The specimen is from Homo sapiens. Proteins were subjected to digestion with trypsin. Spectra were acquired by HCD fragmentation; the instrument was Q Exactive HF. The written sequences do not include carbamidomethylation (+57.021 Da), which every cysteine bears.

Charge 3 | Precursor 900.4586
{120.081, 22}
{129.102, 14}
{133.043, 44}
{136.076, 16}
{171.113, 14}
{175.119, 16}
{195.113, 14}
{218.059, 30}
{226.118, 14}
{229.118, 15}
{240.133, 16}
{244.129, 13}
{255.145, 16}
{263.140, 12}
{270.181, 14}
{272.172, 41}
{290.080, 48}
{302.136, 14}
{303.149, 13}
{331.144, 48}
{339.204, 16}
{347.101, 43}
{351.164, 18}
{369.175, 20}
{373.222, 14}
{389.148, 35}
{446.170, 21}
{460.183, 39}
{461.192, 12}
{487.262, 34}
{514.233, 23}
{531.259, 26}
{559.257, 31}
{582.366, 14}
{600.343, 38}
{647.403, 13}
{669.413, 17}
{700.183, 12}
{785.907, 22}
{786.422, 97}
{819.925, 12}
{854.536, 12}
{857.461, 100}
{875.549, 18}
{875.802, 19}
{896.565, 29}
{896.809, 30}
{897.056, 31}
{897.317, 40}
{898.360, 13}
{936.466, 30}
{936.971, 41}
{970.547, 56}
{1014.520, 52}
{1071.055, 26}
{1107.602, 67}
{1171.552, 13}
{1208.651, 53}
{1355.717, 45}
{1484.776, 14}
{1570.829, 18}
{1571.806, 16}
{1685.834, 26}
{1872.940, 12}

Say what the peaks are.
120.081 is imm F, 133.043 is imm C(cam), 171.113 is b2, 175.119 is y1, 218.059 is int. GC, 226.118 is int. GVS-H2O, 229.118 is int. EV, 244.129 is int. GVS, 255.145 is y2-NH3, 270.181 is int. VLG, 272.172 is y2, 290.080 is int. CE, 302.136 is int. SVD, 303.149 is a3, 331.144 is b3, 347.101 is int. GCE, 373.222 is y3, 389.148 is int. CEV, 446.170 is int. GCEV, 460.183 is b4, 487.262 is y4, 531.259 is a5, 559.257 is b5, 600.343 is y5, 785.907 is y13²⁺, 786.422 is y6, 857.461 is y7, 936.466 is y16²⁺, 936.971 is y16²⁺ 13C, 970.547 is y8, 1014.520 is b10, 1071.055 is y19²⁺, 1107.602 is y9, 1208.651 is y10, 1355.717 is y11, 1570.829 is y13, 1685.834 is y14

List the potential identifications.
LGCEVLGVSVDSQFTHLAWINTPR (prob. 0.99)

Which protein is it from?
Peroxiredoxin-2 (PRDX2, P32119), residues 68 to 91.

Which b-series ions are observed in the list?
b2, b3, b4, b5 and b10.

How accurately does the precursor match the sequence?
Taking 900.4585 as the calculated m/z, the error equals +0.1 ppm.